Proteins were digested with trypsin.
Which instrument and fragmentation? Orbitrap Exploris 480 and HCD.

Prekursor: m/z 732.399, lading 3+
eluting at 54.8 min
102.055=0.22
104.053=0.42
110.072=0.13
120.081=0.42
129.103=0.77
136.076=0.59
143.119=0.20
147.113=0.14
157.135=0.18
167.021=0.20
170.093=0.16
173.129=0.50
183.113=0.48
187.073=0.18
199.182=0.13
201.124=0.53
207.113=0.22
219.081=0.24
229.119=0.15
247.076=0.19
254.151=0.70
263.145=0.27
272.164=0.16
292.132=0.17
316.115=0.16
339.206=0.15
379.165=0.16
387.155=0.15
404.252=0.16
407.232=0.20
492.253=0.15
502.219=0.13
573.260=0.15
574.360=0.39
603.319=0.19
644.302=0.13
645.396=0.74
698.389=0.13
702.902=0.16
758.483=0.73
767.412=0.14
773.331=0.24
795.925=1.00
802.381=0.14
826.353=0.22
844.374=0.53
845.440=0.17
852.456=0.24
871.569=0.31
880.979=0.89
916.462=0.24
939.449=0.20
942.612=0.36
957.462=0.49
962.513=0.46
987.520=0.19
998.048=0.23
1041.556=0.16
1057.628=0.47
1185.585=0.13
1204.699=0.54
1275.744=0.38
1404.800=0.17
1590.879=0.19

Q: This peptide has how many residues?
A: The peptide is 21 residues long.

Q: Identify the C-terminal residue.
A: The residue is lysine (K).

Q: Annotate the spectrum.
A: 147.113: y1 +K, 404.252: y3 +KE, 574.360: y5 +GL, 645.396: y6 +A, 758.483: y7 +I, 871.569: y8 +I, 942.612: y9 +A, 1057.628: y10 +D, 1204.699: y11 +F, 1275.744: y12 +A, 1404.800: y13 +E, 702.902: y13 2+, 767.412: y14 2+ +E, 795.925: y15 2+ +G, 852.456: y16 2+ +I, 880.979: y17 2+ +G, 962.513: y18 2+ +Y, 998.048: y19 2+ +A, 1041.556: y20 2+ +S, 201.124: b2 +LS, 272.164: b3 +A, 492.253: b5 +YG, 129.103: y1-H2O, 183.113: b2-H2O, 254.151: b3-H2O, 173.129: a2, 187.073: int GE, 292.132: int AYG, 316.115: int GEE, 379.165: int SAYG, 387.155: int GEEA, 102.055: imm. E, 120.081: imm. F, 136.076: imm. Y

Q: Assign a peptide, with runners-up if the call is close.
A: LSAYGIGEEAFDAIIAGLKEK 99%

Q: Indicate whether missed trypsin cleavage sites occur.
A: Cleavage was missed after K19, for a total of 1.

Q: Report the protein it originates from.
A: Alcohol dehydrogenase, iron-containing (DVU_2201, Q729Z6, Nitratidesulfovibrio vulgaris), residues 341 to 361.

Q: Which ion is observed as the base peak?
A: The identity of the m/z 795.925 peak is y15 2+: the last 15 residues (GEEAFDAIIAGLKEK), charge 2+.

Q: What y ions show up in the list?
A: y1, y3, y5, y6, y7, y8, y9, y10, y11, y12, y13, y14, y15, y16, y17, y18, y19 and y20.